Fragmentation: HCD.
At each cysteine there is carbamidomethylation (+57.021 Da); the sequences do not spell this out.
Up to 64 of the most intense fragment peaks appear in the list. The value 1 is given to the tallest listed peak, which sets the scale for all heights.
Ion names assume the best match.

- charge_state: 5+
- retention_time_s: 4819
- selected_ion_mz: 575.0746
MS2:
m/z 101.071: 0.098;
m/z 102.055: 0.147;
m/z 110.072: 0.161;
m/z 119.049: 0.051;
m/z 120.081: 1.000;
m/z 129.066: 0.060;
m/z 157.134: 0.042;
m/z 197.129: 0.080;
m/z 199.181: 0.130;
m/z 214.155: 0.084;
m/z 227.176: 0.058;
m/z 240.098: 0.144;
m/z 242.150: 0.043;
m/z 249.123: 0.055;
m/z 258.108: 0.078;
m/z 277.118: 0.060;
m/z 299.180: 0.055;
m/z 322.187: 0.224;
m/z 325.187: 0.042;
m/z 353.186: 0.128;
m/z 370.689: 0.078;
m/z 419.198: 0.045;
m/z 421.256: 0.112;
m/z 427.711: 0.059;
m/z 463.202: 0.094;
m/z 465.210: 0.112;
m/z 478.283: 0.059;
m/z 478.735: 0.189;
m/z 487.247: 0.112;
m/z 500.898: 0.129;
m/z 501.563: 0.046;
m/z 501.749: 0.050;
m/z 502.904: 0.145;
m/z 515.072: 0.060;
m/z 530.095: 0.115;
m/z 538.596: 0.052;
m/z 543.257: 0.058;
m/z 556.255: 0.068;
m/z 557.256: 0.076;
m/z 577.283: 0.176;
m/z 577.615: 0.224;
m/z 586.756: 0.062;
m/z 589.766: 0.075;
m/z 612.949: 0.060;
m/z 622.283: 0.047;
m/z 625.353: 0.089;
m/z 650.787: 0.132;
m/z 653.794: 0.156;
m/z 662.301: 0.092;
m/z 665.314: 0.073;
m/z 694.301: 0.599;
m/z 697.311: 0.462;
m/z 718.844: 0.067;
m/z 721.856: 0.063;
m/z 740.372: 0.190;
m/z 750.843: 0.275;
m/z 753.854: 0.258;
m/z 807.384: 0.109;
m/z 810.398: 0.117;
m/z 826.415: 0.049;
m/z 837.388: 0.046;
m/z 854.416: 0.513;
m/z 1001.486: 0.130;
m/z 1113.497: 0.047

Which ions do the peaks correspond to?
101.071 = imm. Q, 102.055 = imm. E, 110.072 = imm. H, 120.081 = imm. F, 129.066 = int. GA, 157.134 = a2, 199.181 = int. LL-CO, 214.155 = int. QL-CO, 227.176 = int. LL, 240.098 = int. EQ-H2O, 242.150 = int. QL, 249.123 = int. FE-CO, 258.108 = int. EQ, 277.118 = int. FE, 322.187 = b3, 370.689 = b7^2, 419.198 = b8-NH3^2, 421.256 = b4, 427.711 = b8^2, 463.202 = y11^3, 500.898 = y12^3, 538.596 = y13^3, 557.256 = b10-NH3^2, 586.756 = y8^2, 650.787 = y10^2, 662.301 = y11-CH4SO^2, 694.301 = y11^2, 718.844 = y12-CH4SO^2, 740.372 = b7, 750.843 = y12^2, 807.384 = y13^2, 826.415 = a8, 837.388 = b8-NH3, 854.416 = b8, 1001.486 = b9, 1113.497 = b10-NH3

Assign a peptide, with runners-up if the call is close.
ALHVGFDNFEQLLSGAHWM[Oxidation]DQHFR
Conf.: 99%

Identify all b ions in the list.
b3, b4, b7, b8 and b9.

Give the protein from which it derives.
Glucose-6-phosphate isomerase (GPI, P06744), residues 285 to 308.

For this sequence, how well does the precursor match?
The deviation from the calculated m/z of 575.0742 is +0.7 ppm.

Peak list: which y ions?
y8, y10, y11, y12 and y13.